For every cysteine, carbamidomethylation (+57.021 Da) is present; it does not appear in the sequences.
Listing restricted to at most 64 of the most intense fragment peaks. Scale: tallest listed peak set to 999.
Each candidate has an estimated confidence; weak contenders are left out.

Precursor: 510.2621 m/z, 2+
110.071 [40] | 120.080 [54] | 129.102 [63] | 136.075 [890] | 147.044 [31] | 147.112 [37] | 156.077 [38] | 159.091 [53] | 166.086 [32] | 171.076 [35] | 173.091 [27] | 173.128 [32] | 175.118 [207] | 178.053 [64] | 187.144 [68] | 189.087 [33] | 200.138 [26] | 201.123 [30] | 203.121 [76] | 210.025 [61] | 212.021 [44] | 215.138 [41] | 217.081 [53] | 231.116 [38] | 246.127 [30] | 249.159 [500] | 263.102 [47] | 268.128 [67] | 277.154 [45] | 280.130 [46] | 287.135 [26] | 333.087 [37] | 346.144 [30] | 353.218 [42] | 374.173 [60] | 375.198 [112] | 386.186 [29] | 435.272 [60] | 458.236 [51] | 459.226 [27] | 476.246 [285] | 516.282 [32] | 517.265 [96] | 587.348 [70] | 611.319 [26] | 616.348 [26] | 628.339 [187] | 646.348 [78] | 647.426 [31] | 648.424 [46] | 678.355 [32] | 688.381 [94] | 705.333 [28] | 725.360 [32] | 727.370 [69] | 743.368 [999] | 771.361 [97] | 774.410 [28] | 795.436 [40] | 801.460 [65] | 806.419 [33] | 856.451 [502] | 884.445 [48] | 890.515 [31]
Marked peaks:
175.118	y1 +R
375.198	y3 +AE
476.246	y4 +T
646.348	y6 +GL
743.368	y7 +D(-18.01)
856.451	y8 +L
277.154	b2 +YL
374.173	b3 +D(-18.01)
287.135	y2-NH3
458.236	y4-H2O
628.339	y6-H2O
725.360	y7-H2O
249.159	a2
173.091	internal TA
187.144	internal LT-CO
215.138	internal LT
268.128	internal LD(-18.01)G
136.075	immonium Y
ID: YLD(-18.01)GLTAER (70%); else YLDGLT(-18.01)AER (5%)

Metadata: In terms of species, the sample is from Mus musculus. Sample details: strain: EGFP-SSC cell line; material: spermatogonial stem cell lysate; treatment: H3S10ph peptide bait; time: 48 h differentiation co-culture; extract: biotin-streptavidin peptide pull-down, on-bead digest. Proteolysis: trypsin. Instrument: Orbitrap Fusion Lumos. The peak lists were processed by MaxQuant, which moves fragments of known charge to their 1+ m/z.